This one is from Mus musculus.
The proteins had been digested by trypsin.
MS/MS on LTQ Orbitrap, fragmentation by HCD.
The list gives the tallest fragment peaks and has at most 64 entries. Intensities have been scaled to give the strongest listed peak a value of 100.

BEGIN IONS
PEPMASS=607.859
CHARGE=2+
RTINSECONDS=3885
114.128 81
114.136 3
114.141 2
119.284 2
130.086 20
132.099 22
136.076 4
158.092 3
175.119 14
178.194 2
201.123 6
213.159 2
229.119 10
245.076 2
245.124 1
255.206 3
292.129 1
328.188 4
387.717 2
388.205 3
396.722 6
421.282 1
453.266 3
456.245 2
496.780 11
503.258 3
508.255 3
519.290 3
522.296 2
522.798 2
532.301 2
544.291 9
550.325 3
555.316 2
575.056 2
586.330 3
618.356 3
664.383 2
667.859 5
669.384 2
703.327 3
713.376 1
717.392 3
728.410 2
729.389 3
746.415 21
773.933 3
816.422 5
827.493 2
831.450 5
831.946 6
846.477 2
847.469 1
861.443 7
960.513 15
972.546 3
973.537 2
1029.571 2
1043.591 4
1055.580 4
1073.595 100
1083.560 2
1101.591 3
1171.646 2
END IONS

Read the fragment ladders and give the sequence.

Precursor: m/z 607.859; charge: 2+; neutral mass: 1213.703 Da.

Starting from water plus a proton (19.018), the y series reads from the C-terminus:
y1 175.119: +156.101 = R
y? 519.290: +344.171 = an unresolved gap
y? 618.356: +99.066 = V
y? 746.415: +128.059 = Q
y? 861.443: +115.028 = D
y? 960.513: +99.070 = V
y? 1073.595: +113.082 = L/I
Between the last y ion and the whole peptide (MH+): 141.12 = L/I with the terminal +28.03

Result: [Dimethyl]-LLVDQV<gap 344.171>R, incomplete where a mass is shown. I and L are not distinguished.

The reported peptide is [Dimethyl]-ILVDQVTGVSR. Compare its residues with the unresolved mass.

Gap 344.171 -> TGVS (344.170)
The whole peptide comes to 1213.703 Da, against 1213.703 measured.

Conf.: high
Peak assignments:
114.128: a1
158.092: y1-17
175.119: y1
201.123: internal VT
213.159: internal LV
245.124: y2-17
255.206: b2
328.188: internal LVD
456.245: internal LVDQ
519.290: y5
618.356: y6
728.410: y7-18
729.389: y7-17
746.415: y7
861.443: y8
960.513: y9
1055.580: y10-18
1073.595: y10